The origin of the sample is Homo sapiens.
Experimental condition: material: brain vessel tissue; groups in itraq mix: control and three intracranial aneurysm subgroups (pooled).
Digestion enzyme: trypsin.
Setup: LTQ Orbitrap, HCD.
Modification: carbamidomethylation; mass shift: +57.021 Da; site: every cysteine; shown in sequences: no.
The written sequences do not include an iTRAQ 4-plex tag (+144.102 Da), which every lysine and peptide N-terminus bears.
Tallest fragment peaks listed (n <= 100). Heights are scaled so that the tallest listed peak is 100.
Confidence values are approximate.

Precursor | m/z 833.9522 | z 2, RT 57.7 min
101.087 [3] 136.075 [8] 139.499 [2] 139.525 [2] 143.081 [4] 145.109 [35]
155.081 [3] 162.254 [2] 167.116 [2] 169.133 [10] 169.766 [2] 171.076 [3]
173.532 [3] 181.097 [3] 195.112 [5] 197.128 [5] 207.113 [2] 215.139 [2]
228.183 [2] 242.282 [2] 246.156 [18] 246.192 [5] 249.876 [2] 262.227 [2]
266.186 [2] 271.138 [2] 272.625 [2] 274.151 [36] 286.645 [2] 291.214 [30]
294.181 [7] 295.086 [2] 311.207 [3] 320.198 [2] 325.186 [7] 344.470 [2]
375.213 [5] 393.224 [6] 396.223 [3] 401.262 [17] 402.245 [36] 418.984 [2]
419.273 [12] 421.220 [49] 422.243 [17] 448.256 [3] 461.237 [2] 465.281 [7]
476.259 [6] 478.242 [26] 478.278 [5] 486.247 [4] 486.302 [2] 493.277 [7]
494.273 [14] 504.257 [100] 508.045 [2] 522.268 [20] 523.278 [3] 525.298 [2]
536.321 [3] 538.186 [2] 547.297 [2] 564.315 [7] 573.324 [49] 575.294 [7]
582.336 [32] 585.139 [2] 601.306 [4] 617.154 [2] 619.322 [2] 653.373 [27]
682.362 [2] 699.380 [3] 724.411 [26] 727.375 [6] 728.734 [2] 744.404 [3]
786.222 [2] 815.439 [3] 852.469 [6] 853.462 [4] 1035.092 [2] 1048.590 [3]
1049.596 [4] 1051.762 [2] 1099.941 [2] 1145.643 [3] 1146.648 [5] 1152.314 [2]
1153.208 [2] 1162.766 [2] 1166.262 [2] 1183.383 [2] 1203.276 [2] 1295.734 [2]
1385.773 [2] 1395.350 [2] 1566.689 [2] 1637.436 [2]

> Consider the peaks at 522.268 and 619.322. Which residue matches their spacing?
Peak-to-peak difference 97.054; matches proline (P), residue mass 97.053.

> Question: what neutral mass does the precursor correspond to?
1665.890 Da = 2 × (m/z − 1.00728).

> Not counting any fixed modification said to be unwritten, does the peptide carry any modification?
The answer is no.

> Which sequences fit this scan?
EFTPPVQAAYQK 99%

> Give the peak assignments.
504.257 [b3-H2O]; 421.220 [b2]; 573.324 [y9++]; 274.151 [b1]; 402.245 [y2-NH3]; 145.109 [intact tag]; 582.336 [y3]; 291.214 [y1]; 653.373 [y4]; 724.411 [y5]; 522.268 [b3]; 246.156 [a1]; 401.262 [y2-H2O]; 494.273 [a3]; 419.273 [y2]; 169.133 [int(PV-CO)]; 136.075 [Y immonium]; 564.315 [int(PPVQAA)]; 493.277 [int(PPVQA)]; 325.186 [int(PVQ)]; 294.181 [int(PPV)]; 393.224 [a2]; 852.469 [y6]; 195.112 [int(PP)]; 197.128 [int(PV)]; 601.306 [b4-H2O]; 143.081 [int(AA)]; 1145.643 [y9]; 396.223 [int(PVQA)]; 1048.590 [y8]; 815.439 [b6]; 619.322 [b4]; 271.138 [int(QAA)]; 167.116 [int(PP-CO)]

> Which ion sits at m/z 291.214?
At m/z 291.214: y1, corresponding to the last residue (K), charge 1+.

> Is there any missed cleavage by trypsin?
It has none.